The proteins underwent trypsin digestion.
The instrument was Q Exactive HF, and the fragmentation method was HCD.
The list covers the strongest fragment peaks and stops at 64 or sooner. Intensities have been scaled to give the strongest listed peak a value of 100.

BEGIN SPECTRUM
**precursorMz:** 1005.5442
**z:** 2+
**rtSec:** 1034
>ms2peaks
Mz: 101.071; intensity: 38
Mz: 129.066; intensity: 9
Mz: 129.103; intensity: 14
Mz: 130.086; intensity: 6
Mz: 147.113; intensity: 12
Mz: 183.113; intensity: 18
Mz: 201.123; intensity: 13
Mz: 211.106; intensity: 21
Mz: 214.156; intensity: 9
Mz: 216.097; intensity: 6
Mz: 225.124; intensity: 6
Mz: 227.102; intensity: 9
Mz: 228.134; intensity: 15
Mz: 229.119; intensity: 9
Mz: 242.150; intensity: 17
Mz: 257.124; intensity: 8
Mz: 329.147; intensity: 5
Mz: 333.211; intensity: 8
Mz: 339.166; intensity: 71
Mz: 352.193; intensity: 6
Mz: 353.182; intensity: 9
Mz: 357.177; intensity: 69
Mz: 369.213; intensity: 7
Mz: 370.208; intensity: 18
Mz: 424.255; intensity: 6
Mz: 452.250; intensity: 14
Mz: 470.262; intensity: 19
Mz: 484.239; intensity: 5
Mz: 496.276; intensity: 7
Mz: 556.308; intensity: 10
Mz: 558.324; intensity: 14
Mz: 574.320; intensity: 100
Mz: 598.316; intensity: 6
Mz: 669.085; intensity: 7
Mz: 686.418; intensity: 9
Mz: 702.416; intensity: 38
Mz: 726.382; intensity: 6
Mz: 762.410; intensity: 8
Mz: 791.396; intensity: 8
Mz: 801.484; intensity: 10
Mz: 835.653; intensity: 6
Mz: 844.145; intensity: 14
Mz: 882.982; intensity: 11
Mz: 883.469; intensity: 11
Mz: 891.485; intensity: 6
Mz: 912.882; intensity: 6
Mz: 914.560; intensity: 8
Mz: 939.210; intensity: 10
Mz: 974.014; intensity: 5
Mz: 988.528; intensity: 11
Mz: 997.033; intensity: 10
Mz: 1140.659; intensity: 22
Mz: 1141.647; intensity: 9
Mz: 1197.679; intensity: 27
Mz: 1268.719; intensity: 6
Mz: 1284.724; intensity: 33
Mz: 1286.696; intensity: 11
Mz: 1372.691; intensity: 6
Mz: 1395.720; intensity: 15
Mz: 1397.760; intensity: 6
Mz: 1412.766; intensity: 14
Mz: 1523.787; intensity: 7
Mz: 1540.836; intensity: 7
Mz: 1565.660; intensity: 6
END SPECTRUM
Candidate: EVQLQQSGPELVKP(+15.99)GASVK
Certainty: 70%
Other possibilities: none
Fragment matches: 101.071 [Imm-Q], 129.066 [int GA], 129.103 [y1-H2O], 130.086 [y1-NH3], 147.113 [y1], 201.123 [a2], 211.106 [b2-H2O], 214.156 [int QL-CO], 216.097 [int QS], 227.102 [int PE], 228.134 [int VQ], 229.119 [b2], 242.150 [int QL], 257.124 [int QQ], 329.147 [int P(+15.99)GAS], 333.211 [y3], 339.166 [b3-H2O], 357.177 [b3], 370.208 [int QLQ], 452.250 [b4-H2O], 470.262 [b4], 556.308 [y6-H2O], 574.320 [y6], 598.316 [b5], 702.416 [y7], 726.382 [b6], 762.410 [y15-NH3++], 801.484 [y8], 882.982 [y17-NH3++], 891.485 [y17++], 914.560 [y9], 997.033 [p-NH3++], 1140.659 [y11], 1197.679 [y12], 1284.724 [y13], 1395.720 [y14-NH3], 1412.766 [y14], 1523.787 [y15-NH3], 1540.836 [y15]